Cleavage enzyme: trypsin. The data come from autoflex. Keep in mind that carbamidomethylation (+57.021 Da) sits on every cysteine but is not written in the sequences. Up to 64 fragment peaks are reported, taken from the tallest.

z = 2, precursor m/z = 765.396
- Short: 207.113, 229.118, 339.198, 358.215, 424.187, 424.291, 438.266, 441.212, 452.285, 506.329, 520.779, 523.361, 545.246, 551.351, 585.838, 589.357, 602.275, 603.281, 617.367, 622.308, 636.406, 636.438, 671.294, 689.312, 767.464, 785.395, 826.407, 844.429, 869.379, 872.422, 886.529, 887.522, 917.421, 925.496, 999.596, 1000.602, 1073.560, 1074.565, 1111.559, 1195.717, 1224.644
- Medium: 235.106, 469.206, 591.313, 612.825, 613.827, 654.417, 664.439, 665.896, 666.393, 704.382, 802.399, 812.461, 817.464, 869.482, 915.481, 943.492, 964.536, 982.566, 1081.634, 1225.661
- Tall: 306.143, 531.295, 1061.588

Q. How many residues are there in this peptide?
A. Residue count: 13.

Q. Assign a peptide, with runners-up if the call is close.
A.
1) SFAYPFLDESIIK, probability 0.99

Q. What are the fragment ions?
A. y9 (1061.59), b3 (306.14), y9^2 (531.30), y8 (964.54), y7 (817.46), b2 (235.11), y6 (704.38), b4 (469.21), y10^2 (612.83), y5 (589.36), a2 (207.11), a4 (441.21), y10 (1224.64), int. PFLDES (689.31), int. PFLDE (602.28), int. LD (229.12), b7 (826.41)

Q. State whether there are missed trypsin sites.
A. It has none.

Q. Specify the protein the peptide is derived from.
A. Flavin-containing monooxygenase 3 (FMO3, P31513), residues 332 to 344.

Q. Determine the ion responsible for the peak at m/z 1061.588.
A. The annotation at m/z 1061.588 is y9, which stands for the last 9 residues (PFLDESIIK), charge 1+.